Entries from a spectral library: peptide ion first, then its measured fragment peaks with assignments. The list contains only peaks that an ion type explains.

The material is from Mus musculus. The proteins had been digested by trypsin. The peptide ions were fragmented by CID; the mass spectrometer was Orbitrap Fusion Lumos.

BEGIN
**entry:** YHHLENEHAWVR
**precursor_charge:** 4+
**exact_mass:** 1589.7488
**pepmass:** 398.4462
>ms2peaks
175.1199 = 6.0 <y1>
230.1298 = 4.7 <internal AW-CO>
251.1515 = 8.2 <internal HL>
258.1250 = 12.5 <internal AW>
266.1570 = 27.7 <y4^2+>
274.1888 = 38.7 <y2>
301.1311 = 15.1 <b2>
334.6870 = 9.0 <y5^2+>
340.6631 = 14.6 <b5^2+>
354.1600 = 46.1 <b8^3+>
357.6805 = 3.9 <y11^4+>
357.9314 = 4.4 <y11^4+ isotope>
377.8391 = 17.2 <b9^3+>
385.1985 = 17.5 <y9^3+>
420.1804 = 6.7 <b3-H2O>
430.8847 = 19.8 <y10^3+>
438.1908 = 28.3 <b3>
439.8657 = 5.7 <b10^3+>
453.6945 = 3.7 <b7-NH3^2+>
456.2302 = 34.3 <y7^2+>
460.2691 = 66.1 <y3>
462.2065 = 16.6 <b7^2+>
476.5714 = 100.0 <y11^3+>
511.7465 = 18.3 <y8-H2O^2+>
520.7518 = 21.9 <y8^2+>
522.2234 = 6.8 <b8-NH3^2+>
530.7361 = 56.9 <b8^2+>
531.3065 = 50.5 <y4>
566.2544 = 5.1 <b9^2+>
577.2939 = 15.5 <y9^2+>
645.8241 = 4.5 <y10^2+>
923.4044 = 6.1 <b7>
END
Confidence in the match: 99%

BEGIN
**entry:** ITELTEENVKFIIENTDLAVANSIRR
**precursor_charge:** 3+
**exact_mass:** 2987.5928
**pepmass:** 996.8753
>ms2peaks
500.3090 = 21.3 <y9^2+>
665.3688 = 10.1 <y12^2+>
786.4337 = 11.7 <y14^2+>
786.9321 = 13.0 <y14^2+ isotope>
842.9726 = 17.6 <y15^2+>
882.4839 = 24.2 <y23^3+>
916.5080 = 39.3 <y16^2+>
925.4968 = 41.1 <y24^3+>
959.1813 = 48.2 <y25^3+>
980.5569 = 38.0 <y17^2+>
999.6075 = 13.1 <y9>
1029.5162 = 13.6 <b9>
1030.0900 = 16.4 <y18^2+>
1078.5962 = 8.2 <y19-NH3^2+>
1087.1135 = 42.4 <y19^2+>
1143.1200 = 7.6 <y20-NH3^2+>
1143.6262 = 11.8 <y20-NH3^2+ isotope>
1151.6339 = 63.2 <y20^2+>
1207.6481 = 15.9 <y21-NH3^2+>
1216.1543 = 57.2 <y21^2+>
1258.1715 = 13.6 <y22-NH3^2+>
1266.6791 = 100.0 <y22^2+>
1323.2197 = 20.5 <y23^2+>
1379.2339 = 11.9 <y24-NH3^2+>
1387.7460 = 16.8 <y24^2+>
1388.2449 = 33.8 <y24^2+ isotope>
END
Confidence in the match: 99%

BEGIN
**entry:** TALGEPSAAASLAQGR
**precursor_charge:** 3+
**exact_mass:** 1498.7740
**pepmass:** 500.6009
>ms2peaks
173.0926 = 4.1 <b2>
232.1412 = 9.7 <y2>
272.6646 = 1.5 <y5^2+>
286.1774 = 3.9 <b3>
316.1811 = 4.0 <y6^2+>
351.7000 = 3.0 <y7^2+>
360.2006 = 27.5 <y3>
414.2117 = 1.5 <y4-NH3>
431.2378 = 100.0 <y4>
472.2423 = 9.8 <b5>
505.7748 = 3.9 <y11-H2O^2+>
514.7801 = 3.5 <y11^2+>
515.2836 = 4.0 <y11^2+ isotope>
544.3224 = 11.5 <y5>
598.8070 = 7.5 <y13-H2O^2+>
607.8126 = 8.9 <y13^2+>
613.3439 = 5.4 <y6-H2O>
631.3547 = 14.6 <y6>
655.3497 = 20.6 <y14-H2O^2+>
664.3549 = 19.4 <y14^2+>
702.3920 = 4.1 <y7>
727.3658 = 4.5 <b8>
798.4051 = 6.4 <b9>
869.4386 = 5.7 <b10>
938.4608 = 8.8 <b11-H2O>
956.4714 = 7.8 <b11>
END
Confidence in the match: 99%